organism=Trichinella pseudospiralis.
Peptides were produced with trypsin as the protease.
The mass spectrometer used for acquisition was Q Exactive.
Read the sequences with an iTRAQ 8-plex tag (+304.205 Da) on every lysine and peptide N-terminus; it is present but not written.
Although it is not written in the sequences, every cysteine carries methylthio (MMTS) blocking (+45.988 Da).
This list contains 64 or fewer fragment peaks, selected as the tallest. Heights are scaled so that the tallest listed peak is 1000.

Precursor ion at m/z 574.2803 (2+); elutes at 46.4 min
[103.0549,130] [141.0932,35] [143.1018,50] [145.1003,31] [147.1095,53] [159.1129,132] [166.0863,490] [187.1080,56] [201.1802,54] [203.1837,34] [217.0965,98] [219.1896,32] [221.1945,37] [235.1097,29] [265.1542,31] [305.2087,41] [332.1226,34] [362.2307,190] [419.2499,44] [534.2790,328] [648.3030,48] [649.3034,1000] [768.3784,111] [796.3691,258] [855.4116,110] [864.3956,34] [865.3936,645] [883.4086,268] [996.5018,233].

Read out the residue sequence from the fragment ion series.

A precursor at m/z 574.2803 with charge 2+ means a neutral mass of 1146.546 Da.

The b ions, taken from the N-terminus, build up from a proton (1.007):
b1 362.2307: +361.2234 = G with the terminal +304.21
b2 419.2499: +57.0192 = G
b3 534.2790: +115.0291 = D
b4 649.3034: +115.0244 = D
b5 796.3691: +147.0657 = F
b6 883.4086: +87.0395 = S
Final b -> MH+ less water: 246.13 = maybe F + V; order not shown

Sequence with mass gaps: GGDDFS{246.13}.

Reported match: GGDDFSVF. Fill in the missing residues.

The gap of 246.13 is VF, calculated 246.137.
Whole peptide: calculated 1146.550 Da, measured 1146.546.

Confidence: 99%
Explained peaks: y1 at 166.0863 | y2 at 265.1542 | b1 at 362.2307 | b2 at 419.2499 | b3 at 534.2790 | b4 at 649.3034 | b5 at 796.3691 | b6 at 883.4086 | b6-H2O at 865.3936 | a5 at 768.3784 | a6 at 855.4116 | int. SV-CO at 159.1129 | int. SV at 187.1080 | cleaved tag at 305.2087